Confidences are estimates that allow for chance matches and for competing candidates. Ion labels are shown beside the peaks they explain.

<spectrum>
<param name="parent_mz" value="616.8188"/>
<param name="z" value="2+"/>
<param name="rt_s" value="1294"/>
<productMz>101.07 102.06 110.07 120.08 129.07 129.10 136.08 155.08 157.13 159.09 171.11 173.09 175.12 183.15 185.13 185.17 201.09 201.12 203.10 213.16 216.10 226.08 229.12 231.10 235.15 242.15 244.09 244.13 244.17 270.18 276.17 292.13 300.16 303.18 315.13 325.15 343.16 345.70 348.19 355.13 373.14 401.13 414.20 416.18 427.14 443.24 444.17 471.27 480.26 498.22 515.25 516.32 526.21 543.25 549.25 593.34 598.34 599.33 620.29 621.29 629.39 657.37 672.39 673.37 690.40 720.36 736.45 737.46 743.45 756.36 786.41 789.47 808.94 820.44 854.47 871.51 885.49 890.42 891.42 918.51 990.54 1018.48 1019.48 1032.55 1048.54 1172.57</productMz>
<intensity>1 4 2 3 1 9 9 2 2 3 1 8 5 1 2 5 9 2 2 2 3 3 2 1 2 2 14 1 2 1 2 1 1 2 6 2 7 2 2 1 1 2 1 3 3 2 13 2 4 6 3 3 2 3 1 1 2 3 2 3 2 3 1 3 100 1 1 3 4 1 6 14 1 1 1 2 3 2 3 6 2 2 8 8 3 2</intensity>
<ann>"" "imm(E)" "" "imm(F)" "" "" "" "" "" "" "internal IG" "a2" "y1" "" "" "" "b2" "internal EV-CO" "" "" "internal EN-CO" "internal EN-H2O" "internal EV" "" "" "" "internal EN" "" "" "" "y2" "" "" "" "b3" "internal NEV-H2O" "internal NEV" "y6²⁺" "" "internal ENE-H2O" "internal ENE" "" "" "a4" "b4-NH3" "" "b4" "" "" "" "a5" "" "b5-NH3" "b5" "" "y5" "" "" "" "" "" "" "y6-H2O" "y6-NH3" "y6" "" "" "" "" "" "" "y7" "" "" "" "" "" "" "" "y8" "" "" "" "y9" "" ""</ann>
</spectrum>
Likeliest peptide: AENEVPIGFTR, 99%
Mass error: +2.7 ppm
Share of listed intensity explained: 63%
Bond coverage: 7 of 10
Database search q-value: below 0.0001
Protein match: 4Fe-4S ferredoxin-type, iron-sulphur binding domain protein (DEACI_1012, A0A8S0W772)
Likely interfering peptide: ALYVETIGNPR, 2+, precursor 616.84. Ions: b2 185.13, b3 348.19, y4 443.24, y6 657.37, y8 885.49, y9 1048.54

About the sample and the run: Biological source: Acididesulfobacillus acetoxydans. Sample conditions: strain: DSM 29876; material: cells; medium: anoxic basal medium with glycerol and yeast extract; time: mid-exponential phase; treatment: nitrate as electron acceptor (20 mM nitrate). Cleavage enzyme: trypsin. MS/MS on Orbitrap Exploris 480, fragmentation by HCD.